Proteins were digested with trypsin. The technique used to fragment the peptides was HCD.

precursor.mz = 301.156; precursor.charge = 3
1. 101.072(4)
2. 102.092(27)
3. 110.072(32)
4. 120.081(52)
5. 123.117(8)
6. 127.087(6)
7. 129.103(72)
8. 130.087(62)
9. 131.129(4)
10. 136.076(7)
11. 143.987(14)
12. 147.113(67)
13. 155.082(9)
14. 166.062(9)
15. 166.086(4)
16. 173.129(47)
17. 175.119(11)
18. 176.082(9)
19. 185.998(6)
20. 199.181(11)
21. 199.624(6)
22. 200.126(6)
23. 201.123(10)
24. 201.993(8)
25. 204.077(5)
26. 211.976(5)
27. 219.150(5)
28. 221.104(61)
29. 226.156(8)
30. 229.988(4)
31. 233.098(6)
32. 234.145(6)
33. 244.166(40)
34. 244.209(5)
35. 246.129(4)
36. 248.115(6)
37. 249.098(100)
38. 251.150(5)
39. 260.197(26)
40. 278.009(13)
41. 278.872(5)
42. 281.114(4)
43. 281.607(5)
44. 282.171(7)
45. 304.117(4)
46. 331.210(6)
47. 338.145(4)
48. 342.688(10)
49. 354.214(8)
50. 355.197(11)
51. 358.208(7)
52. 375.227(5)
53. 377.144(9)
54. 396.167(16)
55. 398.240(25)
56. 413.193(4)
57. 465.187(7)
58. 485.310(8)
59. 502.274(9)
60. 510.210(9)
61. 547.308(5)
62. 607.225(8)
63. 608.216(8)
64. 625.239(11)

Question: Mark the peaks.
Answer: 147.11 = y1 +K, 260.20 = y2 +L, 375.23 = y3 +D, 413.19 = b3 +QHF, 129.10 = y1-H2O, 130.09 = y1-NH3, 248.12 = b2-H2O, 249.10 = b2-NH3, 396.17 = b3-NH3, 510.21 = b4-NH3, 625.24 = b5-NH3, 101.07 = a1, 377.14 = int FND, 110.07 = immonium H, 120.08 = immonium F

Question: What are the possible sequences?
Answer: QHFNDLK, strong

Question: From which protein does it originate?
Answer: Cytokine receptor-like factor 3 (CRLF3, Q8IUI8, Homo sapiens), residues 57 to 63.

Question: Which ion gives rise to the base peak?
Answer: The annotation at m/z 249.098 is b2-NH3, which stands for the first 2 residues (QH), charge 1+ after loss of ammonia.

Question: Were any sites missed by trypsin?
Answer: No, none.